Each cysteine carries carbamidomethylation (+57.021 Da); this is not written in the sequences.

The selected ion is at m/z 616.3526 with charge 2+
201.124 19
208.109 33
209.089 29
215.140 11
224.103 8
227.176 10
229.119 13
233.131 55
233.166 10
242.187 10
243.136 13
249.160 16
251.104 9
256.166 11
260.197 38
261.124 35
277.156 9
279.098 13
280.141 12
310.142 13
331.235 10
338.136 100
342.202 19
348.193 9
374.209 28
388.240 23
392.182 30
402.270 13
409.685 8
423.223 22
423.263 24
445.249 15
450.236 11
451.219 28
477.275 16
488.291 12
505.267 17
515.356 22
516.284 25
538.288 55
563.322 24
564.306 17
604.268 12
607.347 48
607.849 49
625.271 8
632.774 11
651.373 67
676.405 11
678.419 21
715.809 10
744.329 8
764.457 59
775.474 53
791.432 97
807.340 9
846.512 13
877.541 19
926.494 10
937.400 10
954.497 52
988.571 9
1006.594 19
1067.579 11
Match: QPELLIDYIK (prob. 0.99)
Calculated mass: 1230.6860 Da
Error: +3.8 ppm
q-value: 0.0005
Source protein: Beta-1,3-glucan-binding protein-like isoform X1 (LOC113521212, A0A6J1X785)
Residues: 477-486
Taxon: Galleria mellonella
Fragment ions: int ID-CO = 201.124, b2-H2O+ = 208.109, int EL-CO = 215.140, int LL = 227.176, int ID = 229.119, y2-H2O+ = 242.187, int EL = 243.136, int YI-CO = 249.160, int DY-CO = 251.104, y2+ = 260.197, int YI = 277.156, int DY = 279.098, b3-NH3+ = 338.136, int LID = 342.202, int IDY = 392.182, y3+ = 423.263, b4-H2O+ = 450.236, b4-NH3+ = 451.219, int LIDY = 505.267, y4+ = 538.288, b5-H2O+ = 563.322, b5-NH3+ = 564.306, precursor-H2O++ = 607.347, precursor-H2O++ iso1 = 607.849, y5+ = 651.373, b6-H2O+ = 676.405, y6+ = 764.457, b7-H2O+ = 791.432, y7+ = 877.541, b8-H2O+ = 954.497, y8-H2O+ = 988.571, b9-H2O+ = 1067.579

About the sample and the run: organism=Galleria mellonella. Recorded for this sample: material: saliva; time: larva; medium: beeswax. The protease used was trypsin. Instrument of acquisition: Q Exactive HF.